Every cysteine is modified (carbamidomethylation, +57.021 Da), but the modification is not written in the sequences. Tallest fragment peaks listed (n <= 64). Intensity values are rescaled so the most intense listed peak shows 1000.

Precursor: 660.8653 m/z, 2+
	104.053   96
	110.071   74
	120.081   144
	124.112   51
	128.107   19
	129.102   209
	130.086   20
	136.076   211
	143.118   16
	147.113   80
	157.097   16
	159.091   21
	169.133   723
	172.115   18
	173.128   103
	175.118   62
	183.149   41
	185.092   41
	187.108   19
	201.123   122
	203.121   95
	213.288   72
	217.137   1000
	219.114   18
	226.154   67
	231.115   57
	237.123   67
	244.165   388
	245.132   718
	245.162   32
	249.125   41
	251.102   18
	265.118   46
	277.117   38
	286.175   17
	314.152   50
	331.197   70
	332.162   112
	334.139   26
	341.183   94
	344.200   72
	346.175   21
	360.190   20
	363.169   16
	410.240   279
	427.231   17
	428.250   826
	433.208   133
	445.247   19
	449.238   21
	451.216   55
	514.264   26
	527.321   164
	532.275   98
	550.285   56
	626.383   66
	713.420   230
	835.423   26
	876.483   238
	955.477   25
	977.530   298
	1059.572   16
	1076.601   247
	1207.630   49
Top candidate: IMVTYSVVPSPK 99%
Explained intensity: 76%
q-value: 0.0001
Protein: Tubulin beta chain (DPMN_108111, A0A9D4K8G6)
Location: 163-174
Species: Dreissena polymorpha
Neutral mass: 1319.716 Da
Order not shown by the fragments: none
Fragment assignments: {"104.053": "imm. M", "129.102": "y1-18", "130.086": "y1-17", "136.076": "imm. Y", "147.113": "y1", "157.097": "int. PS-28", "173.128": "int. VT-28", "185.092": "int. PS", "187.108": "int. SV", "201.123": "int. VT", "203.121": "int. MV-28", "217.137": "a2", "226.154": "y2-18", "231.115": "int. MV", "237.123": "int. TY-28", "244.165": "y2", "245.132": "b2", "251.102": "int. YS", "265.118": "int. TY", "286.175": "int. SVV", "314.152": "int. MVT-18", "331.197": "y3", "332.162": "int. MVT", "344.200": "b3", "410.240": "y4-18", "428.250": "y4", "445.247": "b4", "449.238": "int. YSVV", "451.216": "int. VTYS", "527.321": "y5", "626.383": "y6", "713.420": "y7", "876.483": "y8", "977.530": "y9", "1076.601": "y10", "1207.630": "y11"}

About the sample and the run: Derived from Dreissena polymorpha. Proteins were digested with trypsin. Acquisition instrument: Q Exactive HF.